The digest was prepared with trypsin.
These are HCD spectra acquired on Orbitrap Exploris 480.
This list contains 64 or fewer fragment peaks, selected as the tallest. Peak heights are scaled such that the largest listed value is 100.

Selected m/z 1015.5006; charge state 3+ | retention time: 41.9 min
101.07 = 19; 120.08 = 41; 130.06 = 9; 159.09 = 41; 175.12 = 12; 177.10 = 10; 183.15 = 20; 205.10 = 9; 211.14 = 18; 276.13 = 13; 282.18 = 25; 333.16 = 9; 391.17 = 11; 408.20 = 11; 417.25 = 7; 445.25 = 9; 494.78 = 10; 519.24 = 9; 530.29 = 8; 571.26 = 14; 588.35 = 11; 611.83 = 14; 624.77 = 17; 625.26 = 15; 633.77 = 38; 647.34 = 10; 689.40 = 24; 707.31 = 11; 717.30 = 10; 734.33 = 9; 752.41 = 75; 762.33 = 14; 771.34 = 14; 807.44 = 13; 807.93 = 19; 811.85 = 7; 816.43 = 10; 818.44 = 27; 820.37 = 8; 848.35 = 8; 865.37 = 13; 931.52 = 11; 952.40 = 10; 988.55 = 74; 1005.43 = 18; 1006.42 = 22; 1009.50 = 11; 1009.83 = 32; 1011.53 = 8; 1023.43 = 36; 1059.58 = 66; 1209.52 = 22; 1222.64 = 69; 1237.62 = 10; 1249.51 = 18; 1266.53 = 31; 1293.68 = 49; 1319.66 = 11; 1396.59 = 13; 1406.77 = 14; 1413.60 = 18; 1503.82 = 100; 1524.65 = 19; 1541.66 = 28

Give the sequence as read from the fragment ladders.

Given a precursor m/z of 1015.5006 and a charge of 3+, the neutral mass equals 3043.480 Da.

y ladder (C-terminus first), start = water + proton (19.018):
y1 175.12: +156.10 = R
y ion 588.35: +413.23 = a gap, not read here
y ion 689.40: +101.05 = T
y ion 818.44: +129.04 = E
y ion 931.52: +113.08 = L/I
y ion 988.55: +57.03 = G
y ion 1059.58: +71.03 = A
y ion 1222.64: +163.06 = Y
y ion 1293.68: +71.04 = A
y ion 1406.77: +113.09 = L/I
y ion 1503.82: +97.05 = P
Spacing between the final y ion and MH+: 1540.67 = a gap, not read here

The b ions, taken from the N-terminus, build up from a proton (1.007):
b ion 408.20: +407.19 = a gap, not read here
b ion 571.26: +163.06 = Y
b ion 734.33: +163.07 = Y
b ion 865.37: +131.04 = M
b ion 952.40: +87.03 = S
b ion 1023.43: +71.03 = A
b ion 1209.52: +186.09 = W
b ion 1266.53: +57.01 = G
b ion 1413.60: +147.07 = F
b ion 1541.66: +128.06 = Q

Putting the steps together: <407.19>YYMSAWGFQPLAYAGLET<413.23>R. This is not a full sequence. Each L may be isoleucine.

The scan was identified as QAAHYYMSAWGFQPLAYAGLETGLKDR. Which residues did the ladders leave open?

QAAH weighs 407.192, for the gap of 407.19.
GLKD weighs 413.227, for the gap of 413.23.
Calculated mass 3043.465 Da; observed 3043.480 Da.

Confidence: 99%
Interpreted peaks: 101.07 a1, 120.08 F immonium, 159.09 W immonium, 175.12 y1, 177.10 internal GF-CO, 183.15 internal PL-CO, 205.10 internal GF, 211.14 internal PL, 276.13 internal FQ, 282.18 internal PLA, 333.16 internal GFQ, 391.17 b4-NH3, 408.20 b4, 445.25 internal PLAY, 494.78 y9^2+, 519.24 internal WGFQ, 530.29 y10^2+, 571.26 b5, 588.35 y5, 611.83 y11^2+, 624.77 b11-H2O^2+, 625.26 b11-NH3^2+, 633.77 b11^2+, 647.34 y12^2+, 689.40 y6, 707.31 b12^2+, 717.30 b6-NH3, 734.33 b6, 752.41 y14^2+, 762.33 b13-H2O^2+, 771.34 b13^2+, 807.44 y15-H2O^2+, 807.93 y15-NH3^2+, 818.44 y7, 848.35 b7-NH3, 865.37 b7, 931.52 y8, 952.40 b8, 988.55 y9, 1005.43 b9-H2O, 1006.42 b9-NH3, 1009.50 precursor-H2O^3+, 1009.83 precursor-NH3^3+, 1011.53 y18^2+, 1023.43 b9, 1059.58 y10, 1209.52 b10, 1222.64 y11, 1237.62 y22^2+, 1249.51 b11-NH3, 1266.53 b11, 1293.68 y12, 1396.59 b12-NH3, 1406.77 y13, 1413.60 b12, 1503.82 y14, 1524.65 b13-NH3, 1541.66 b13